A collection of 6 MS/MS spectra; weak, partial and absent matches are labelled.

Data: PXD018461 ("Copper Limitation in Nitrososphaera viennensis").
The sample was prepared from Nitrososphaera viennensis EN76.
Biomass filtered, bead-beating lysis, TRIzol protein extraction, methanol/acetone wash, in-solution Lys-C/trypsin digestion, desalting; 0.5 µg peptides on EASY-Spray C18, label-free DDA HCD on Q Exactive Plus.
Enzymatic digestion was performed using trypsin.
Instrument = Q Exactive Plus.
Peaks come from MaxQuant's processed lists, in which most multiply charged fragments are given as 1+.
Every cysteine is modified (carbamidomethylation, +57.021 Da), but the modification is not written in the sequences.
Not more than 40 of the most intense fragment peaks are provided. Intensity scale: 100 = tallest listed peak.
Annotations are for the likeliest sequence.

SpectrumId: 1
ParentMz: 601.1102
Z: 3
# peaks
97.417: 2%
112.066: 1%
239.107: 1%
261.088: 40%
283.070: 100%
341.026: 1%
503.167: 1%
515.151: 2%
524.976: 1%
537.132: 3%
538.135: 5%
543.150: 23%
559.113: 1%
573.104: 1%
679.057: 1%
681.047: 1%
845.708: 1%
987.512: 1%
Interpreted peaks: no ion series assigned
Assignment: no reliable match

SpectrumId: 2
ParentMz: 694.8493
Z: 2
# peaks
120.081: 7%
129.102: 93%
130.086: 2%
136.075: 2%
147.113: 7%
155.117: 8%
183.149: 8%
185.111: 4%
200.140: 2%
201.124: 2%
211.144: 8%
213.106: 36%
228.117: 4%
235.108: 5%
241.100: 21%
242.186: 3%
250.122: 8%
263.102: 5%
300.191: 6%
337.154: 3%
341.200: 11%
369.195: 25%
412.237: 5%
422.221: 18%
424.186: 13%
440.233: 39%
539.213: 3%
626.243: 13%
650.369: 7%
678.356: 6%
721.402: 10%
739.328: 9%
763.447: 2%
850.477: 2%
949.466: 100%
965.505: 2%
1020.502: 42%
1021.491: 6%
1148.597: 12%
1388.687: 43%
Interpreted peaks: no ion series assigned
Assignment: no reliable match

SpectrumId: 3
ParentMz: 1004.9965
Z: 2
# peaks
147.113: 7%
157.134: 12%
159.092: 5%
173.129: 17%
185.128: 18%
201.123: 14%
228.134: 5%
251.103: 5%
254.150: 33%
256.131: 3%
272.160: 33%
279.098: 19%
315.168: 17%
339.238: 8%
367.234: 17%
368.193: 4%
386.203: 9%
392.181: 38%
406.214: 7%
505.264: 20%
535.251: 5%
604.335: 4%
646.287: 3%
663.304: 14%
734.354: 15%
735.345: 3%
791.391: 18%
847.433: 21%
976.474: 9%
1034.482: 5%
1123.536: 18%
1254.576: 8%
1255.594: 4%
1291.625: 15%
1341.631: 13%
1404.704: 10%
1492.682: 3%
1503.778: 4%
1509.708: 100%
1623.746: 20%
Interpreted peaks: no ion series assigned
Assignment: unassigned

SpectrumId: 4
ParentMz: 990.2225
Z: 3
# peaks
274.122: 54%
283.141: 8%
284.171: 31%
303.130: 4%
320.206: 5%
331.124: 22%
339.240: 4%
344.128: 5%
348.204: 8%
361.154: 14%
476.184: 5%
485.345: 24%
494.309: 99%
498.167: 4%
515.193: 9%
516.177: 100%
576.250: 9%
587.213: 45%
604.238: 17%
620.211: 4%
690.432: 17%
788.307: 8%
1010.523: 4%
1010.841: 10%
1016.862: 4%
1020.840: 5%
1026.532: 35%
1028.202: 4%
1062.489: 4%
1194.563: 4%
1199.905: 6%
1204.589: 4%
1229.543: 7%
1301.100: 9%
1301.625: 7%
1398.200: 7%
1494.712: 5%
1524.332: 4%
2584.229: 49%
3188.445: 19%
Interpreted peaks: no ion series assigned
Assignment: unassigned

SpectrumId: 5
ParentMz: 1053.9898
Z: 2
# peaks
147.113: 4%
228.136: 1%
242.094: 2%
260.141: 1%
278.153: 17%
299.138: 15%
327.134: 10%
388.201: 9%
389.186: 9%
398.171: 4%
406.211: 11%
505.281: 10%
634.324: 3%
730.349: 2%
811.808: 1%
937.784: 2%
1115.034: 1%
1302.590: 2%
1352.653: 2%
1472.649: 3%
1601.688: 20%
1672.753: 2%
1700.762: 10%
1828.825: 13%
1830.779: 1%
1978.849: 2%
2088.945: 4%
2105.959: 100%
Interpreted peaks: no ion series assigned
Assignment: no reliable match

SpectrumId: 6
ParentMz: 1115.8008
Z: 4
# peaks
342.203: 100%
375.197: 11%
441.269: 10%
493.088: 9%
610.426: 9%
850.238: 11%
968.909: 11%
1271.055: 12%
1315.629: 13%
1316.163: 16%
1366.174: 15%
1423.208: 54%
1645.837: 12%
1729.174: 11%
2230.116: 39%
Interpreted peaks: y4 375.20, y22^2+ 1315.63, y23^2+ 1366.17, b3 342.20, b4 441.27
Assignment: VLEVTGVDMIDESEVLTPADEERHIWKWDFTTPFVNGGK (confidence 60%)